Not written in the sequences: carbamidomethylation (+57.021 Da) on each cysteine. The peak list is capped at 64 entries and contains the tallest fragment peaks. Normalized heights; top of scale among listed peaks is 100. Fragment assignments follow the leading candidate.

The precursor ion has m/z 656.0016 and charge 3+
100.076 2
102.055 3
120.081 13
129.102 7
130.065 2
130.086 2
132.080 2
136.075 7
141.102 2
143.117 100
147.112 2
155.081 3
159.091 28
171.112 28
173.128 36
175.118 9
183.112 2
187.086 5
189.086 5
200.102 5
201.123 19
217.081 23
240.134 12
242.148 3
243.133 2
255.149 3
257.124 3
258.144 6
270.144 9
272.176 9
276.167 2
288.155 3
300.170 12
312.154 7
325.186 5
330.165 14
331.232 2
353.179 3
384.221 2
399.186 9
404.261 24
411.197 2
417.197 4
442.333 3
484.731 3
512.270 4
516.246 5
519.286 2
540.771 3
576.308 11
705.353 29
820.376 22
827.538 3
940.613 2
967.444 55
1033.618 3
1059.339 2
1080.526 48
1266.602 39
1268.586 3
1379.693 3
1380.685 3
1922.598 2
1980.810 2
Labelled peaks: 175.118 y1; 276.167 y2; 404.261 y3; 519.286 y4; 576.308 y5; 705.353 y6; 353.179 y6++; 820.376 y7; 967.444 y8; 1080.526 y9; 540.771 y9++; 1266.602 y10; 1379.693 y11; 171.112 b2; 258.144 b3; 240.134 b3-H2O; 143.117 a2; 173.128 SL-CO internal; 183.112 SL-H2O internal; 189.086 SE-CO internal; 201.123 SL internal; 217.081 SE internal; 243.133 EL internal; 270.144 SLS-H2O internal; 272.176 LW-CO internal; 288.155 SLS internal; 300.170 LW internal; 312.154 LSE-H2O internal; 330.165 LSE internal; 417.197 SLSE internal; 516.246 SELW internal; 102.055 imm E; 120.081 imm F; 159.091 imm W; 1380.685 y11 13C
Putative peptide: AVSLSELWLFDEGDKTR
Probability: 99%
Mods: none
Theoretical neutral mass: 1964.9844 Da
Precursor error: -0.7 ppm
Cleavages seen: 13 of 16

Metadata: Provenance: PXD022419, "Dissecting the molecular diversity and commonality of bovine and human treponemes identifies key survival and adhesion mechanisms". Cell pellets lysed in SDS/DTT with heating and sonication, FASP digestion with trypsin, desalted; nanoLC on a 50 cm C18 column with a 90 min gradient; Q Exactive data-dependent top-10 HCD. Protein digestion was performed with trypsin. The instrument was Q Exactive.